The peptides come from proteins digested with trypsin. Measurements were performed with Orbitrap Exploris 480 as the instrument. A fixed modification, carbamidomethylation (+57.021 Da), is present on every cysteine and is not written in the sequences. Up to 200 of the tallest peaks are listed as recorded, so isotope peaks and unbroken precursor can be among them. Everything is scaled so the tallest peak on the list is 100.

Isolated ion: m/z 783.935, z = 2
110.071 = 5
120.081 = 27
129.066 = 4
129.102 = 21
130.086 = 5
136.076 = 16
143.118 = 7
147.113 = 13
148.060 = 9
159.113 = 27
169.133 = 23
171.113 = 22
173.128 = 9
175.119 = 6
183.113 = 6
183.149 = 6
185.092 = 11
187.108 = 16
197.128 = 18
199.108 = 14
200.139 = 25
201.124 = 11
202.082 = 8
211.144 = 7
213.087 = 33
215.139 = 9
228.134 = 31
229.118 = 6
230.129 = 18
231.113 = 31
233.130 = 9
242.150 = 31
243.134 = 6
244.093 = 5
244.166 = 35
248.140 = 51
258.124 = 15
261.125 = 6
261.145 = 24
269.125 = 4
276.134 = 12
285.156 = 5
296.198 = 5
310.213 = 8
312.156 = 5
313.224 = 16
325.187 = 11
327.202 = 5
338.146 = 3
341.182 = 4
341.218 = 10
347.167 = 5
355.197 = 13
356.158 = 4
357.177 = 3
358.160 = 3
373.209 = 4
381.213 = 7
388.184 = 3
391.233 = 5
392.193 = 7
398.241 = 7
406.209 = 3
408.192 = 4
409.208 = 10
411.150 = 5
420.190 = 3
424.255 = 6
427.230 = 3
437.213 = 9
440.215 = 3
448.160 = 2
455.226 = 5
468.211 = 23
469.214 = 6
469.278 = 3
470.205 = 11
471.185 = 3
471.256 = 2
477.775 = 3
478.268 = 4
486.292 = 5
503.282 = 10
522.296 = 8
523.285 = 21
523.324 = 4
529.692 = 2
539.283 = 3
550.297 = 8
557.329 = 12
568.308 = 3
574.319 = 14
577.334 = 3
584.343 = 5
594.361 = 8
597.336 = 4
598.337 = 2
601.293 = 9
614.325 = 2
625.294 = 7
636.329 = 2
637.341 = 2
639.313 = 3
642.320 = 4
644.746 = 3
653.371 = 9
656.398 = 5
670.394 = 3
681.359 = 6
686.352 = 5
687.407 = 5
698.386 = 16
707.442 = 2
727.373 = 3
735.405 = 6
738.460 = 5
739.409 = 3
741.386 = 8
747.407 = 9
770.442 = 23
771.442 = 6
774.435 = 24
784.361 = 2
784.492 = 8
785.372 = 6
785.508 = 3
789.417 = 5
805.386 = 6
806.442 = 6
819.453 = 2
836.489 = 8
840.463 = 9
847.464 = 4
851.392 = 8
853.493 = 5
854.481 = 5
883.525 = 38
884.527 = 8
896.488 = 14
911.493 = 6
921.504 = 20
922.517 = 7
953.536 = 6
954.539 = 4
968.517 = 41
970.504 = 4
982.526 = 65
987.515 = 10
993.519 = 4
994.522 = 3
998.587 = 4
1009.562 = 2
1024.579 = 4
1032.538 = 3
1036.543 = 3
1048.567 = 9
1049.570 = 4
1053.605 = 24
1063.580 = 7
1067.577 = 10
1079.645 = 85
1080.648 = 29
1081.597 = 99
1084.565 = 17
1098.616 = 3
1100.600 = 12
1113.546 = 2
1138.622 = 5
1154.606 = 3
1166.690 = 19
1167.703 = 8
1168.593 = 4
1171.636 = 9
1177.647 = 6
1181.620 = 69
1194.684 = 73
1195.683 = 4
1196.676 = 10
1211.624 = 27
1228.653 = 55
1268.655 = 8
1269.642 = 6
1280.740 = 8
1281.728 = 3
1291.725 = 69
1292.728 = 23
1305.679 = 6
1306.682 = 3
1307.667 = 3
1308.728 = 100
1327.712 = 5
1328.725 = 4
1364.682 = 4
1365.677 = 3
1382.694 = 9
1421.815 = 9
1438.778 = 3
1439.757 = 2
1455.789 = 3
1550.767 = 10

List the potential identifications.
#1 QFPDPVINVAIEPK (90%)

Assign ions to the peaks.
* 120.081 = F immonium
* 129.102 = y1-H2O
* 130.086 = y1-NH3
* 147.113 = y1
* 244.166 = y2
* 248.140 = a2
* 258.124 = b2-H2O
* 276.134 = b2
* 285.156 = int. NVA
* 310.213 = int. PVI
* 312.156 = int. DPV
* 327.202 = int. VIN
* 355.197 = y3-H2O
* 356.158 = b3-NH3
* 373.209 = y3
* 398.241 = int. INVA
* 409.208 = int. PDPV
* 424.255 = int. PVIN
* 470.205 = b4-H2O
* 471.185 = b4-NH3
* 486.292 = y4
* 522.296 = int. PDPVI
* 523.324 = int. PVINV
* 557.329 = y5
* 594.361 = int. PVINVA
* 656.398 = y6
* 770.442 = y7
* 771.442 = y7 13C
* 883.525 = y8
* 884.527 = y8 13C
* 1079.645 = y10
* 1080.648 = y10 13C
* 1194.684 = y11
* 1195.683 = y11 13C
* 1291.725 = y12
* 1292.728 = y12 13C
* 1305.679 = b12-H2O
* 1306.682 = b12-H2O 13C